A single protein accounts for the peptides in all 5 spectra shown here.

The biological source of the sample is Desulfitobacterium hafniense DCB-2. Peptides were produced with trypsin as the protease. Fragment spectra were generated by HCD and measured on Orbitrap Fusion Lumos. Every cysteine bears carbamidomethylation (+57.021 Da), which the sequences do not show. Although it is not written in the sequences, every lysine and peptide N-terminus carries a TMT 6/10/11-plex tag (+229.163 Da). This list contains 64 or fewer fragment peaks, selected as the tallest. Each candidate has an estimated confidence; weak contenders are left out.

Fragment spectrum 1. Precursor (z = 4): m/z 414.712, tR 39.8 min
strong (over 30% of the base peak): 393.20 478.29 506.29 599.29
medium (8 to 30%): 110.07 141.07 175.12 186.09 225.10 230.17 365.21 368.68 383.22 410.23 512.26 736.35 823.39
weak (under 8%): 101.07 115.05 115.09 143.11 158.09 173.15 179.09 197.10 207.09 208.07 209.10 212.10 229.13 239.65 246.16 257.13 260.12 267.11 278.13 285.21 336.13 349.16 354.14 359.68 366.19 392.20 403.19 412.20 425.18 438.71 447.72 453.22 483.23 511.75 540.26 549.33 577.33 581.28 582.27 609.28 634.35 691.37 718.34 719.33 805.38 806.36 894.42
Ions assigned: y1 175.12; y2 246.16; y3 383.22; y4 512.26; y5 599.29; y6 736.35; y6²⁺ 368.68; y7 823.39; y7²⁺ 412.20; y8 894.42; y8²⁺ 447.72; y9²⁺ 483.23; y10²⁺ 511.75; y11²⁺ 540.26; b1 393.20; b2 506.29; b3 577.33; b4 634.35; b5 691.37; y1-NH3 158.09; y2-NH3 229.13; y3-NH3 366.19; y5-H2O 581.28; y5-NH3 582.27; y6-H2O 718.34; y6-NH3 719.33; y6-H2O²⁺ 359.68; y7-H2O 805.38; y7-NH3 806.36; y7-H2O²⁺ 403.19; y8-H2O²⁺ 438.71; a1 365.21; a2 478.29; a3 549.33; int(GG) 115.05; int(AGG) 186.09; int(SH-CO) 197.10; int(SH-H2O) 207.09; int(HA) 209.10; int(SH) 225.10; int(AGGA) 257.13; int(EH) 267.11; int(HSE-H2O) 336.13; int(HSE) 354.14; int(SEHA) 425.18; H immonium 110.07; whole tag 230.17
Peptide: M[+31.9898]IAGGAASHSEHAR
Match probability: 90%
Could also be: nothing close

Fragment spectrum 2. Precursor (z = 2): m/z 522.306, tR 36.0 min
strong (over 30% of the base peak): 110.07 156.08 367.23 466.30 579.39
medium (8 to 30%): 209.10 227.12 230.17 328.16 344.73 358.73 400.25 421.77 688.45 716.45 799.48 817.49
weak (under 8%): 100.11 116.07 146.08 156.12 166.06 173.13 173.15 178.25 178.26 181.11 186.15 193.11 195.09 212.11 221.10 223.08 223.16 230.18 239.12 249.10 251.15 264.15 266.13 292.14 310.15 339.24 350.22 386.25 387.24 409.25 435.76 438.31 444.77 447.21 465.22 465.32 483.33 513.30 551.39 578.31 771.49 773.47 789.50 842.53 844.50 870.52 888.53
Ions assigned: y1 156.08; y2 227.12; y3 328.16; y4 465.22; y5 578.31; b1 367.23; b2 466.30; b3 579.39; b4 716.45; b4²⁺ 358.73; b5 817.49; b5²⁺ 409.25; b6 888.53; b6²⁺ 444.77; y2-H2O 209.10; y3-H2O 310.15; y4-H2O 447.21; b5-H2O 799.48; b5-H2O²⁺ 400.25; b6-H2O 870.52; b6-H2O²⁺ 435.76; a1 339.24; a2 438.31; a3 551.39; a4 688.45; a5 789.50; parent-H2O²⁺ 513.30; int(HT-H2O) 221.10; int(LH-CO) 223.16; int(HT) 239.12; int(LH) 251.15; int(VLH) 350.22; H immonium 110.07; whole tag 230.17
Peptide: HVLHTAH
Match probability: 99%
Could also be: nothing close

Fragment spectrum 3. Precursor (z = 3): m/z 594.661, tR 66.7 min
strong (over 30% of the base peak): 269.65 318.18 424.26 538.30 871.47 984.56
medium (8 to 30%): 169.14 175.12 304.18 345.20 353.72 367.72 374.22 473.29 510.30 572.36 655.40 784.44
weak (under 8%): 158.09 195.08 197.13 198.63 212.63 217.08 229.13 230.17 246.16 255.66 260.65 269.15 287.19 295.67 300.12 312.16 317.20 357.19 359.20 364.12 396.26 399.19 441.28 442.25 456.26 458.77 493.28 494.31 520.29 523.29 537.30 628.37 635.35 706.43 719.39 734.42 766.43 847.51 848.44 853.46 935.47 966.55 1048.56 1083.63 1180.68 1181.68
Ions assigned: y1 175.12; y2 246.16; y3 317.20; y4 374.22; y5 473.29; y6 572.36; y7 719.39; y8 848.44; y9 935.47; y10 1048.56; b1 287.19; b2 424.26; b2²⁺ 212.63; b3 538.30; b3²⁺ 269.65; b4 635.35; b4²⁺ 318.18; b5 734.42; b5²⁺ 367.72; b6 847.51; y1-NH3 158.09; y2-NH3 229.13; y4-NH3 357.19; y5-NH3 456.26; y7-CH4SO 655.40; y8-CH4SO 784.44; y9-CH4SO 871.47; y10-CH4SO 984.56; y11-CH4SO 1083.63; y12-CH4SO 1180.68; b3-H2O 520.29; b3-H2O²⁺ 260.65; b5-NH3²⁺ 359.20; b7-H2O²⁺ 458.77; b8-H2O²⁺ 523.29; a2 396.26; a3 510.30; a5 706.43; int(PV-CO) 169.14; int(PV) 197.13; int(SE) 217.08; int(SEM[+15.9949]) 364.12; whole tag 230.17; y12-CH4SO isotope 1181.68
Peptide: GHNPVLSEM[+15.9949]VVGAAR
Match probability: 99%
Could also be: nothing close

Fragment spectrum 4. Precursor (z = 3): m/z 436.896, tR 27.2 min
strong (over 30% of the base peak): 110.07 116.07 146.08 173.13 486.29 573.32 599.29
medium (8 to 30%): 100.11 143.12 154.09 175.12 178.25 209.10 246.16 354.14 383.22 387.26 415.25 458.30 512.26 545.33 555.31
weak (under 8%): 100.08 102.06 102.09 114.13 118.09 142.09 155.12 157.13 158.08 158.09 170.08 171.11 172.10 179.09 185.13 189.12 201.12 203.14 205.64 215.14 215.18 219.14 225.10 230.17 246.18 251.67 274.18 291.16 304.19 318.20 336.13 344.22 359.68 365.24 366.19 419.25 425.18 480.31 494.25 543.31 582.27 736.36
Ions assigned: y1 175.12; y2 246.16; y3 383.22; y4 512.26; y5 599.29; y6 736.36; b2 344.22; b3 415.25; b4 486.29; b5 573.32; y1-NH3 158.09; y3-NH3 366.19; y4-H2O 494.25; y5-NH3 582.27; y6-H2O²⁺ 359.68; b5-H2O 555.31; a3 387.26; a4 458.30; a5 545.33; int(HA) 209.10; int(SH) 225.10; int(HSE-H2O) 336.13; int(HSE) 354.14; int(SEHA) 425.18; E immonium 102.06; H immonium 110.07; whole tag 230.17
Peptide: GGAASHSEHAR
Match probability: 99%
Could also be: nothing close

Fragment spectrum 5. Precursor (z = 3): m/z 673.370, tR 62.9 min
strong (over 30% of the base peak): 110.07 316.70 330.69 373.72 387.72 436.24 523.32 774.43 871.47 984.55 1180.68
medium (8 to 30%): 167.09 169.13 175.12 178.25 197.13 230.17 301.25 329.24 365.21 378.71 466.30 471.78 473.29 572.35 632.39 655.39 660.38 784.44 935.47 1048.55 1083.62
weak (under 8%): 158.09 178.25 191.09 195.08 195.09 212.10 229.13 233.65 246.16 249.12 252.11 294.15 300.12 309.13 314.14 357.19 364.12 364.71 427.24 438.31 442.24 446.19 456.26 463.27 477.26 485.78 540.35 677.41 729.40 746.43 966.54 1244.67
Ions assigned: y1 175.12; y2 246.16; y5 473.29; y6 572.35; y9 935.47; y10 1048.55; y12 1244.67; b1 329.24; b2 466.30; b2²⁺ 233.65; b3 523.32; b4 660.38; b4²⁺ 330.69; b5 774.43; b5²⁺ 387.72; b6²⁺ 436.24; b7²⁺ 485.78; b8 1083.62; y1-NH3 158.09; y2-NH3 229.13; y4-NH3 357.19; y5-NH3 456.26; y7-CH4SO 655.39; y8-CH4SO 784.44; y9-CH4SO 871.47; y10-CH4SO 984.55; y12-CH4SO 1180.68; b5-H2O²⁺ 378.71; b6-H2O²⁺ 427.24; b7-NH3²⁺ 477.26; a1 301.25; a2 438.31; a4 632.39; a5 746.43; int(HG-CO) 167.09; int(PV-CO) 169.13; int(HG) 195.09; int(PV) 197.13; int(NP) 212.10; int(HN) 252.11; int(GHN) 309.13; int(SEM[+15.9949]) 364.12; int(HGHN) 446.19; H immonium 110.07; whole tag 230.17
Peptide: VHGHNPVLSEM[+15.9949]VVGAAR
Match probability: 99%
Could also be: nothing close

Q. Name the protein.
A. Carbon monoxide dehydrogenase (Dhaf_2798, B8FXA3).

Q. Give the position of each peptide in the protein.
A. MIAGGAASHSEHAR (105-118), GGAASHSEHAR (108-118), HVLHTAH (119-125), VHGHNPVLSEMVVGAAR (279-295), GHNPVLSEMVVGAAR (281-295).

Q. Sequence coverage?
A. 6% of the sequence (38 out of 672 residues).